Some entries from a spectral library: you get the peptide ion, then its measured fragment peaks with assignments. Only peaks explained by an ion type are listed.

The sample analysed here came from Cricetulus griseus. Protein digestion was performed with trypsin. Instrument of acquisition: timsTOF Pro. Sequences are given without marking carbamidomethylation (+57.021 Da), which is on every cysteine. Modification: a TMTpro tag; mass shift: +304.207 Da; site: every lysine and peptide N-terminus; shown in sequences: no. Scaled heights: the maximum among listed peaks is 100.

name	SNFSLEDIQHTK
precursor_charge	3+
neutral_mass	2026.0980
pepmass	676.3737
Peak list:
mz 110.0730 int 90 ann imm. H
mz 120.0810 int 100 ann imm. F
mz 305.2150 int 7 ann cleaved tag
mz 451.3210 int 28 ann y1
mz 506.2880 int 33 ann b2
mz 552.3660 int 53 ann y2
mz 625.3630 int 24 ann a3
mz 653.3560 int 35 ann b3
mz 671.4160 int 15 ann y3-H2O
mz 689.4240 int 47 ann y3
mz 722.3750 int 35 ann b4-H2O
mz 740.3890 int 59 ann b4
mz 799.4640 int 6 ann y4-H2O
mz 800.4520 int 16 ann y4-NH3
mz 817.4860 int 15 ann y4
mz 853.4770 int 14 ann b5
mz 982.5180 int 12 ann b6
mz 1045.6110 int 8 ann y6
mz 1097.5439 int 64 ann b7
mz 1210.6360 int 7 ann b8
How sure: 0.99